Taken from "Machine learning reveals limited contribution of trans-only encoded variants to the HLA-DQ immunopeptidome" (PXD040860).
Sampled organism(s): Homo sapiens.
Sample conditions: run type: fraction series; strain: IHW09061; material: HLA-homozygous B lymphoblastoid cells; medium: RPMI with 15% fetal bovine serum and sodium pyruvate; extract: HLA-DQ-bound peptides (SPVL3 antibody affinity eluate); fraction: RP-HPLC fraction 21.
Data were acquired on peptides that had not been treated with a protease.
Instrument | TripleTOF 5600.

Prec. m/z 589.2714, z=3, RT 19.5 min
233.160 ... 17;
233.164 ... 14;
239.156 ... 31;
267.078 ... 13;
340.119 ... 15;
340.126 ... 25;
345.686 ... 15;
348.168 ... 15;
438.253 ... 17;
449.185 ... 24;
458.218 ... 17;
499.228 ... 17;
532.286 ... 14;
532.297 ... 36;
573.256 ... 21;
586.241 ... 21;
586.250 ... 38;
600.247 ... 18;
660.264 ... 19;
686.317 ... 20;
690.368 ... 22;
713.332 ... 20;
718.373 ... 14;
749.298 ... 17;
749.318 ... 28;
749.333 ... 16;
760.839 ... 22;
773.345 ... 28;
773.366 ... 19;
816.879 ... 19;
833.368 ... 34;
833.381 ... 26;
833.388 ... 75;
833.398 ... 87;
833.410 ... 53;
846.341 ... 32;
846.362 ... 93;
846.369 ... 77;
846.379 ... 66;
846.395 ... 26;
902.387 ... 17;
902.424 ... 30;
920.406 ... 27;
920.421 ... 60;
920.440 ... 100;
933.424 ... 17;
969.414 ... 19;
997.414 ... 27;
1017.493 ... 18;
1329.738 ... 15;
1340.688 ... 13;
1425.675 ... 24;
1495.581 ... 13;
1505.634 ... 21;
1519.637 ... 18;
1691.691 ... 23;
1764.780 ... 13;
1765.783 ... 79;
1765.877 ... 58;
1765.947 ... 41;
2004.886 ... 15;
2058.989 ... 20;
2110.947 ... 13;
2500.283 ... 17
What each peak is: 233.164 = a2 | 340.126 = SHD internal | 458.218 = RDW internal | 499.228 = y4 | 532.286 = b4 | 586.250 = y5 | 600.247 = PYSHD internal | 690.368 = a5 | 713.332 = PYSHDL internal | 718.373 = b5 | 749.318 = y6 | 816.879 = b13++ | 833.398 = b6 | 846.362 = y7 | 902.424 = b7-H2O | 920.421 = b7 | 933.424 = y8 | 1017.493 = b8 | 1505.634 = y12 | 1519.637 = b12 | 1765.783 = p
Rank 1: FLRDWDSPYSHDLD
Conf.: 0.99
Modifications: none; Formula: C80H108N20O26; Mass error: +10.2 ppm; Cleavages seen: 10 of 13; Protein match: 5'-3' exonuclease PLD3 (PLD3, Q8IV08); Protein positions: 464-477; Taxon: Homo sapiens; Observed mass: 1764.792 Da; Order not fixed by the main ion series: F1-L2, R3-D4, H11-D12